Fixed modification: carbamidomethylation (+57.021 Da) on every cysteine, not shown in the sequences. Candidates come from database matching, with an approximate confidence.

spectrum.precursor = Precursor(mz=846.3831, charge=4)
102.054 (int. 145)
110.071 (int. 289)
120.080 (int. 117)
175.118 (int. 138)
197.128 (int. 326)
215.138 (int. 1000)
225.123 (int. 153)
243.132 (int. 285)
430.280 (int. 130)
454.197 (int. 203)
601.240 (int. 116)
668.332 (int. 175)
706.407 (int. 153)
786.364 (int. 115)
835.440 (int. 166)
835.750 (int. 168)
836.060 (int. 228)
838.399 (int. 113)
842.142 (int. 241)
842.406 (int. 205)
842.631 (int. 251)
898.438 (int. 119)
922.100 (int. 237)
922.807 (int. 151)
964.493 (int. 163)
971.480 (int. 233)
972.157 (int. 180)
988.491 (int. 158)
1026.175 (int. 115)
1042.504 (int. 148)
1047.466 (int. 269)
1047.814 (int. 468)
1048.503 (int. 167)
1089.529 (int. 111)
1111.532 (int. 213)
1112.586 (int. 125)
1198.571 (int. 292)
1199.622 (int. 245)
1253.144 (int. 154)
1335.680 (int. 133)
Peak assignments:
175.118 y1
430.280 y4
835.440 y7
1111.532 y9
1198.571 y10
668.332 y11^2
835.750 y20^3
898.438 y22^3
922.100 y23^3
1047.466 y26^3
243.132 b2
225.123 b2-18
454.197 b4-18
601.240 b5-18
102.054 a1
215.138 a2
842.142 precursor-17^4
110.071 imm H
120.080 imm F
Sequence: ELNDM[+15.9949]ASTPKEEHCYLLHSFEEFEALAR - fairly high, 90%
Modified residues: oxidation on M5
Intensity explained: 53%
Species: Homo sapiens
Stretches of unproven order: E1-L2, N3-M5, S7-T8, P9-L17, F20-E21, E22-E24, A25-A27

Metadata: Source organism: Homo sapiens. enzyme=trypsin. Fragmentation technique: HCD.